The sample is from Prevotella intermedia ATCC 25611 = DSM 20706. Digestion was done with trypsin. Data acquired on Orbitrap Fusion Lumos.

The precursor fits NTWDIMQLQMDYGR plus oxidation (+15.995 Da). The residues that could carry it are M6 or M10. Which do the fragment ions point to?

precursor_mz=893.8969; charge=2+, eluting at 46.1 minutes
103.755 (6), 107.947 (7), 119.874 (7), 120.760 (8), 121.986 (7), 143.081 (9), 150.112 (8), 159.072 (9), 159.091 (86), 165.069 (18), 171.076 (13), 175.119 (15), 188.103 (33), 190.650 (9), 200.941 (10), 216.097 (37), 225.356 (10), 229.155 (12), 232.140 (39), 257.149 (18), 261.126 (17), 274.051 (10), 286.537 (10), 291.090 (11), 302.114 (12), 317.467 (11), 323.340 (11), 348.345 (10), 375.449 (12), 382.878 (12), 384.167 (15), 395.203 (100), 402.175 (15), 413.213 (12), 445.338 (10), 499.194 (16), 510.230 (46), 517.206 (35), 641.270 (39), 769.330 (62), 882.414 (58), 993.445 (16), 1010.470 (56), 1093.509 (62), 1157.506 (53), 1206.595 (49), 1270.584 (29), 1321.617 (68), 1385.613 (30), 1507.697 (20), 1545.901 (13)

y6 at 769.330, y7 at 882.414 and y8 at 1010.470: consistent with M6, not with M10. So it is M6: NTWDIM(+15.99)QLQMDYGR.

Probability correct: 99%
Fragment ions:
imm W 159.091
y1 175.119
a2 188.103
b2 216.097
y2 232.140
int. IM(+15.99) 261.126
int. WD 302.114
b3-18 384.167
y3 395.203
b3 402.175
b4-18 499.194
y4 510.230
b4 517.206
y5 641.270
y6 769.330
y7 882.414
y8-17 993.445
y8 1010.470
y9-64 1093.509
y9 1157.506
y10-64 1206.595
y10 1270.584
y11-64 1321.617
y11 1385.613
y12-64 1507.697